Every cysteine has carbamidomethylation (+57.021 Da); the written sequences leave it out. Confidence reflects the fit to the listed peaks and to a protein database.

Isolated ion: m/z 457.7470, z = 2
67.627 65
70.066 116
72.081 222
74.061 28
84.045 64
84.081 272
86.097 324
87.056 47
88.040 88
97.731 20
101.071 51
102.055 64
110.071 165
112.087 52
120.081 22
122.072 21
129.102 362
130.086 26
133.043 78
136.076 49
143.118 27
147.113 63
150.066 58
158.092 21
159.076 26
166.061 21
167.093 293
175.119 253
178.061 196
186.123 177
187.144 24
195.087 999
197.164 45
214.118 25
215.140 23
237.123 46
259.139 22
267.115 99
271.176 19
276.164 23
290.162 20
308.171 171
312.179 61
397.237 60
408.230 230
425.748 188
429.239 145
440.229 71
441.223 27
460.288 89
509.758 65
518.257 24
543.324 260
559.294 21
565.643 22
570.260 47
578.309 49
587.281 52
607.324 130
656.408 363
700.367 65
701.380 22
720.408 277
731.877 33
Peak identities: [(74.061, "imm T"), (86.097, "imm L/I"), (110.071, "imm H"), (112.087, "imm R-NH3"), (158.092, "y1-NH3"), (167.093, "a2"), (175.119, "y1"), (187.144, "IT-CO internal"), (195.087, "b2"), (215.140, "IT internal"), (259.139, "y2-NH3"), (276.164, "y2"), (290.162, "b3-H2O"), (308.171, "b3"), (397.237, "y7-CH4SO++"), (425.748, "p-CH4SO++"), (429.239, "y7++"), (460.288, "y4"), (543.324, "y5-CH4SO"), (607.324, "y5"), (656.408, "y6-CH4SO"), (720.408, "y6")]
Peptide call: GHLM(ox)AITR
Reliability: 0.99
Calculated mass: 913.4804 Da
Matched intensity: 55%
Backbone bonds with an ion: 6 of 7
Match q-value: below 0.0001
Protein match: DNA-directed RNA polymerase II subunit RPB1 (POLR2A, P24928)
Position in protein: 1409-1416
Protein's organism: Homo sapiens
Precursor neutral mass: 913.479 Da

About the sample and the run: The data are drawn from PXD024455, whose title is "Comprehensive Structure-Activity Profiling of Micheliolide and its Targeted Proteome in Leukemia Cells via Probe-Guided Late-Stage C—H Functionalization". This one is from Homo sapiens. Digested with trypsin. Instrument and fragmentation method: Q Exactive Plus, HCD.